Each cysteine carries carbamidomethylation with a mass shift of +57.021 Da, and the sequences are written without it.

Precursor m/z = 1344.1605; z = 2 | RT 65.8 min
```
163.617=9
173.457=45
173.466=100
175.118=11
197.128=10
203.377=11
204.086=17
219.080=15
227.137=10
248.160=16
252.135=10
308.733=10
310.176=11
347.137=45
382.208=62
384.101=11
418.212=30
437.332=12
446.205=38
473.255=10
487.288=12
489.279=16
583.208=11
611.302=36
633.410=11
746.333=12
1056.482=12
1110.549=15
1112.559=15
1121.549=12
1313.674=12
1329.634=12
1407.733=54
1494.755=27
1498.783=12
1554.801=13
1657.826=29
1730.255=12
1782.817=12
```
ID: GAAM(ox)VPSEGTIYSPVTGEITVAYETK
Reliability: 0.90
Mods: oxidation on M4
Monoisotopic mass: 2686.3048 Da
Precursor mass error: +0.6 ppm
Observed mass: 2686.306 Da
Order not shown by the fragments: G1-M4, P6-I11, P14-V21, A22-E24, T25-K26
Interpreted peaks: 382.208 [b(5)-CH4SO], 1407.733 [y(13)], 347.137 [b(4)], 446.205 [b(5)], 611.302 [y(5)], 418.212 [a(5)], 1657.826 [y(15)], 1494.755 [y(14)], 248.160 [y(2)], 1112.559 [y(21)-H2O^2], 1121.549 [y(21)^2]

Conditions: Mouse cecal microbial communities were incubated anaerobically in diluted medium with inulin, either unlabeled or uniformly 13C-labeled, to trace substrate assimilation into proteins by proteomic stable isotope probing. Samples were taken over a 24-hour time course (0–24 h) with biological replicates and analysed by label-free metaproteomics. Digested with trypsin. The fragmentation method was HCD, and the measurements were made on Orbitrap Fusion.